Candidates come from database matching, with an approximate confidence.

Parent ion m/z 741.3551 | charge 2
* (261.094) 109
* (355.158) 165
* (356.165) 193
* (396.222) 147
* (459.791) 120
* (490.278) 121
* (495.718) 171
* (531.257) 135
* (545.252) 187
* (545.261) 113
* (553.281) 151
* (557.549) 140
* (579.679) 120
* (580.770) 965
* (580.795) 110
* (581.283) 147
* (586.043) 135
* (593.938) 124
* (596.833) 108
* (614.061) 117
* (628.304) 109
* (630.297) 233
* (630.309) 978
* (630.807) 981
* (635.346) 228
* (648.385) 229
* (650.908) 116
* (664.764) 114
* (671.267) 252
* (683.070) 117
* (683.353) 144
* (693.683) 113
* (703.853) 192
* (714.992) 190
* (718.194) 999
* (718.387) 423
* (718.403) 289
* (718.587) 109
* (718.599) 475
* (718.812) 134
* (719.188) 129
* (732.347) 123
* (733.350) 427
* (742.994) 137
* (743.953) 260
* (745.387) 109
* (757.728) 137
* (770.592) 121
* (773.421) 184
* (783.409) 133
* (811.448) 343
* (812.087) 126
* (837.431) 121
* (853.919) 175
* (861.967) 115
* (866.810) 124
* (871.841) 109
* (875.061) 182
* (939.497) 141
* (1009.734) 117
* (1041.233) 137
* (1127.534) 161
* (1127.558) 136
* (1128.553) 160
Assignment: PEQSNDYRVAVFG
ID confidence: very strong
Other candidates: n/a
Chemical formula: C65H96N18O22
Precursor error: +0.7 ppm
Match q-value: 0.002
Source protein: GTP-binding protein Di-Ras2 (Diras2, Q5PR73)
Residues: 2-14
Protein's organism: Mus musculus
Ion assignments: [(355.158, "b3"), (490.278, "int. YRVA"), (495.718, "b8 2+"), (545.252, "b9 2+"), (580.770, "b10 2+"), (628.304, "y11 2+"), (630.309, "b11 2+"), (630.807, "b11 2+ M+1"), (648.385, "y6"), (671.267, "b6"), (703.853, "b12 2+"), (732.347, "p-H2O 2+"), (811.448, "y7"), (1127.558, "y10"), (1128.553, "y10 M+1")]

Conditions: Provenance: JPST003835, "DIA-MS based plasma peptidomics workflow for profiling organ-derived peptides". Biological source: Mus musculus. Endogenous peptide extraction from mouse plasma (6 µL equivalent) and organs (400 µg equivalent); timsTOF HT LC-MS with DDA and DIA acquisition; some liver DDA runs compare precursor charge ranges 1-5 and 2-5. Conditions of this sample: material: cerebellum; extract: endogenous peptide extract. No enzymatic digestion preceded the measurement of these peptides. Acquisition instrument: timsTOF HT.